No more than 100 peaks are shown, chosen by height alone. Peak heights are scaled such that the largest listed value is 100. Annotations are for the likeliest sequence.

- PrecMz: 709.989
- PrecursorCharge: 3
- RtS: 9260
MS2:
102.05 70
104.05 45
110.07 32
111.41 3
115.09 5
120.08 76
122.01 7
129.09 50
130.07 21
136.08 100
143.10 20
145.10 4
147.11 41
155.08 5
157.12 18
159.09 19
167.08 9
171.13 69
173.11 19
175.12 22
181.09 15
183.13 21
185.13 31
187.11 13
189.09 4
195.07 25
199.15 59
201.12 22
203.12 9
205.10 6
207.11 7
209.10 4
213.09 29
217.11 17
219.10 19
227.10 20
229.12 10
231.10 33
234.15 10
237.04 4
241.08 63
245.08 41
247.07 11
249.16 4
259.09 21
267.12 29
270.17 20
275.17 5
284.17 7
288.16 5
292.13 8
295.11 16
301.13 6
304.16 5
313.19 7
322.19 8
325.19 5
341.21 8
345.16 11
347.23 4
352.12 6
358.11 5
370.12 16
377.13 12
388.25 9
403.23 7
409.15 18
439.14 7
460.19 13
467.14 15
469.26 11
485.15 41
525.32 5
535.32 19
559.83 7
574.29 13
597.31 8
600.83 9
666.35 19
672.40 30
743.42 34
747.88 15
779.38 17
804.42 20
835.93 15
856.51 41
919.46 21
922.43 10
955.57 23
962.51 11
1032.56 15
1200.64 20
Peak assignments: 275.17 (y2); 388.25 (y3); 535.32 (y4); 743.42 (y6); 856.51 (y7); 955.57 (y8); 1200.64 (y10); 600.83 (y10²⁺); 666.35 (y11²⁺); 747.88 (y12²⁺); 259.09 (b2); 241.08 (b2-H2O); 370.12 (b3-H2O); 485.15 (b4-H2O); 102.05 (a1); 231.10 (a2); 322.19 (internal LAH); 345.16 (internal NMV); 377.13 (internal MNM); 409.15 (internal YMN); 104.05 (immonium M); 110.07 (immonium H); 120.08 (immonium F); 136.08 (immonium Y)
Peptide: EEEDMYMNMVLAHFLQK (confidence 0.99)
PTMs: none
Monoisotopic mass: 2126.9475 Da
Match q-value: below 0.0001
Protein match: TBC1 domain family member 23 (TBC1D23, Q5F415)
Organism: Gallus gallus
Measured neutral mass: 2126.945 Da

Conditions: The sample was obtained from Gallus gallus. Spleen homogenized in SDS buffer, FASP digestion with trypsin/LysC after TCEP reduction and MMTS alkylation; nanoAcquity UPLC RP-18 160 min gradient, Q Exactive, data-dependent top-12 MS/MS, label-free quantification. Sample conditions: strain: specific-pathogen-free White Leghorn; material: spleen; time: 4 days post-infection. For digestion, trypsin was used. Instrument for these spectra: Q Exactive.